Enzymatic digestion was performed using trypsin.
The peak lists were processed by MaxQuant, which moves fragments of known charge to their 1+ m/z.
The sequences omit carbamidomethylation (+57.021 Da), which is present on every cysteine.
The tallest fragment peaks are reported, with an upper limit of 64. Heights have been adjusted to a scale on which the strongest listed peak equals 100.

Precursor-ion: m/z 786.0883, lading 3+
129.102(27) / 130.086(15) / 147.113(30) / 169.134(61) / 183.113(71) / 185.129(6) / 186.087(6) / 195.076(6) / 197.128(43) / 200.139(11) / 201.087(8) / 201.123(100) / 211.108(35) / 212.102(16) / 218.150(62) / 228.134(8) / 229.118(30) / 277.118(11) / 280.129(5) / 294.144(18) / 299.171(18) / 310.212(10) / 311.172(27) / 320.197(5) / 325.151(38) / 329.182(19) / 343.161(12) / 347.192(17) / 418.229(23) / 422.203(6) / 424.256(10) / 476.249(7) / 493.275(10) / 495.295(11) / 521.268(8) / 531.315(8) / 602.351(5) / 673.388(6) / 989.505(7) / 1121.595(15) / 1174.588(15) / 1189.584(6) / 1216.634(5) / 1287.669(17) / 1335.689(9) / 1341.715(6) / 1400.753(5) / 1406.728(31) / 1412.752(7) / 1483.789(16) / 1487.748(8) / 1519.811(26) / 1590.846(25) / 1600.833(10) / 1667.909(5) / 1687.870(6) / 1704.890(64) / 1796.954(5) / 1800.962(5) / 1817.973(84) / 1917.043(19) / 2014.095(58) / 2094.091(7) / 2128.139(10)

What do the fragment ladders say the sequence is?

Precursor record: m/z 786.0883 | charge 3+ | neutral mass 2355.243 Da.

y series (read from the C-terminus; start 19.018, water plus a proton):
y1 147.113: +128.095 = K
y2 218.150: +71.037 = A
y3 347.192: +129.042 = E
y4 418.229: +71.037 = A
y5 531.315: +113.086 = L/I
y6 602.351: +71.036 = A
y7 673.388: +71.037 = A
y? 1121.595: +448.207 = a gap (residues unknown)
y? 1335.689: +214.094 = a mass that would fit D + V
y? 1406.728: +71.039 = A
y? 1519.811: +113.083 = L/I
y? 1590.846: +71.035 = A
y? 1704.890: +114.044 = N
y? 1817.973: +113.083 = L/I
y? 1917.043: +99.070 = V
y? 2014.095: +97.052 = P
y? 2128.139: +114.044 = N
The last y ion falls 228.11 short of MH+, which corresponds to a mass that would fit D + L/I, or E + V, or M + P

b series (read from the N-terminus; start 1.007, a proton):
b2 229.118: +228.111 = a mass that would fit D + L/I, or E + V, or M + P
b3 343.161: +114.043 = N

Putting the steps together: {228.111}NPVLNALA{214.094}{448.207}AALAEAK. This is not a full sequence. L is written for L/I.

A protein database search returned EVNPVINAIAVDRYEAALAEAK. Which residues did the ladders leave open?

- EV: calculated 228.111, observed 228.111
- VD: calculated 214.095, observed 214.094
- RYE: calculated 448.207, observed 448.207
Its calculated mass is 2355.243 Da, and the precursor gives 2355.243.

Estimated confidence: 0.99
Assignments: [(201.123, "a2"), (1817.973, "y17"), (1704.890, "y16"), (218.150, "y2"), (169.134, "internal PV-CO"), (2014.095, "y19"), (197.128, "internal PV"), (325.151, "b3-H2O"), (211.108, "b2-H2O"), (1406.728, "y13"), (229.118, "b2"), (147.113, "y1"), (129.102, "y1-H2O"), (311.172, "internal VNP"), (1519.811, "y14"), (1590.846, "y15"), (418.229, "y4"), (329.182, "y3-H2O"), (1917.043, "y18"), (299.171, "internal INA"), (347.192, "y3"), (212.102, "internal NP"), (130.086, "y1-NH3"), (1121.595, "y10"), (343.161, "b3"), (495.295, "internal PVINA"), (200.139, "y2-H2O"), (310.212, "internal PVI"), (2128.139, "y20"), (424.256, "internal NPVI"), (1335.689, "y12"), (531.315, "y5"), (521.268, "b5-H2O"), (228.134, "internal IN"), (201.087, "internal EA"), (422.203, "b4-H2O"), (673.388, "y7"), (185.129, "internal AI"), (186.087, "internal NA"), (1687.870, "y16-NH3"), (1800.962, "y17-NH3"), (602.351, "y6")]